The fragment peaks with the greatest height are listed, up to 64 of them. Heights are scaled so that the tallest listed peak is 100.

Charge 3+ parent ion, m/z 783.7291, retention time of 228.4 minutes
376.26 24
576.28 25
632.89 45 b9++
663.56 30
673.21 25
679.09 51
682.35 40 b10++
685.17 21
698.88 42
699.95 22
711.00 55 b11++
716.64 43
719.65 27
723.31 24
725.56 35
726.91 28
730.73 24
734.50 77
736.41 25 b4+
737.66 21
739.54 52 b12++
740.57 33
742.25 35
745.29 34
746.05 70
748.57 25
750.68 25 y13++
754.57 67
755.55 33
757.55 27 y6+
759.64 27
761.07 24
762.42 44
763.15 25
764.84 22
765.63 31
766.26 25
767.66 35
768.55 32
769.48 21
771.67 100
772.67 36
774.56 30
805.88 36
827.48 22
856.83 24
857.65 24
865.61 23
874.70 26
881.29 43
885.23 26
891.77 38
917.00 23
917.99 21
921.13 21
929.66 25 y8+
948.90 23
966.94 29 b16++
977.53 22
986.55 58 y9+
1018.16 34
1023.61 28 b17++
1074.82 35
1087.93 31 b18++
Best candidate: [TMT6plex]-M[Oxidation]VMEGGDWLVGGDLQVLER
Probability: 0.65
Not ruled out: [TMT6plex]-MVM[Oxidation]EGGDWLVGGDLQVLER, 0.25

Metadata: This sample is of Rattus norvegicus origin. Sample details: strain: Han Wistar (RjHan:WI); time: 12 weeks on diet; diet: CDAA and CSAA animals mixed in one TMT plex. Cleaved with trypsin. Spectra from Orbitrap Fusion Lumos, fragmentation method CID. Fragment tolerance: 0.5 m/z.